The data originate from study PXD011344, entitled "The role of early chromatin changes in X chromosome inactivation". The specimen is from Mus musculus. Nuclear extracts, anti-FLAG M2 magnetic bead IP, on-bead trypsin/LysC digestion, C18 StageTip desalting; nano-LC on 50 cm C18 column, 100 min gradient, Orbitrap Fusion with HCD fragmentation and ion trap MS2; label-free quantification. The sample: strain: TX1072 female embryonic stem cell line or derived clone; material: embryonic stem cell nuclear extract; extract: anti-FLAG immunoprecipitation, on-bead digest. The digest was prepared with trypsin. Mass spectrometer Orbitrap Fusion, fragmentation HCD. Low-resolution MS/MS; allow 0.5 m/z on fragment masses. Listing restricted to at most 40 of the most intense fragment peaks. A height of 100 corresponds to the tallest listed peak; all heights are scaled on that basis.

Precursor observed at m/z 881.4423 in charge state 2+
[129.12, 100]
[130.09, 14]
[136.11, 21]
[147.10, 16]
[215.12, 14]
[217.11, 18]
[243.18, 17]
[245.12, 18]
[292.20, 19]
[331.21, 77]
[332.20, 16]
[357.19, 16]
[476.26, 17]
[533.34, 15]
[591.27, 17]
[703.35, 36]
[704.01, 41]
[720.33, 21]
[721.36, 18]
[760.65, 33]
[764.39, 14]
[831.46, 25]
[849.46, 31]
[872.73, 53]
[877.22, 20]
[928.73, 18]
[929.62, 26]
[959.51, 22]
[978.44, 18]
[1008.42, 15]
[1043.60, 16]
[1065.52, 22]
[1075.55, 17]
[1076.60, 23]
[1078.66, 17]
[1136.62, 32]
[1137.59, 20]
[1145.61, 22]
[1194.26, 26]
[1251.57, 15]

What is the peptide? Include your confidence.
1. ELNPYWKDGGTGLPSK | 99%

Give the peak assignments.
m/z 147.10: y1
m/z 331.21: y3
m/z 831.46: y9
m/z 959.51: y10
m/z 1145.61: y11
m/z 703.35: y13(2+)
m/z 760.65: y14(2+)
m/z 243.18: b2
m/z 357.19: b3
m/z 129.12: y1-18
m/z 217.11: y2-17
m/z 215.12: a2
m/z 1075.55: a9
m/z 872.73: precursor-18(2+)
m/z 136.11: Imm-Y

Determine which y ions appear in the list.
y1, y3, y9, y10, y11, y13 and y14.